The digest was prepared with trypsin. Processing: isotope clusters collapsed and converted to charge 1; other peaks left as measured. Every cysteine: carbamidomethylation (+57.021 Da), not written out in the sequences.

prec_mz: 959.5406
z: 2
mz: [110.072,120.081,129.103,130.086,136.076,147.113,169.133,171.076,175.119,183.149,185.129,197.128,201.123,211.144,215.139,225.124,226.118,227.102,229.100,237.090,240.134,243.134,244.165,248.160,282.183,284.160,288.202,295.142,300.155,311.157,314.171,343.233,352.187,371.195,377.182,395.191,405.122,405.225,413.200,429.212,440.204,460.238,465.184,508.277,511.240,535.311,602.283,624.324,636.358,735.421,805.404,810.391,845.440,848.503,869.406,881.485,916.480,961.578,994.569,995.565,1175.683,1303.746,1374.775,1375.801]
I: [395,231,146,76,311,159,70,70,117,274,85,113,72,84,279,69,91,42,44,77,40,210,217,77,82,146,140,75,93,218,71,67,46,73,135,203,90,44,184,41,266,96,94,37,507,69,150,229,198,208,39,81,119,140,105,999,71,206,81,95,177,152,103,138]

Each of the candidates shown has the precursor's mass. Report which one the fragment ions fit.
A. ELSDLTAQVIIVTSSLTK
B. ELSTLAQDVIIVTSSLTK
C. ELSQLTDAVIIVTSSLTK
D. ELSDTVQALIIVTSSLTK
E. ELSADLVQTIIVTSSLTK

Answer B: ELSTLAQDVIIVTSSLTK. Matched b and y ion counts: 8 for A, 11 for B, 8 for C, 8 for D and 8 for E.

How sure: 99%
Assignments: y(1) (147.113); y(2) (248.160); y(5) (535.311); y(6) (636.358); y(7) (735.421); y(8) (848.503); y(9) (961.578); y(11) (1175.683); y(12) (1303.746); y(13) (1374.775); b(2) (243.134); y(1)-H2O (129.103); y(1)-NH3 (130.086); y(3)-H2O (343.233); b(2)-H2O (225.124); b(4)-H2O (413.200); a(2) (215.139)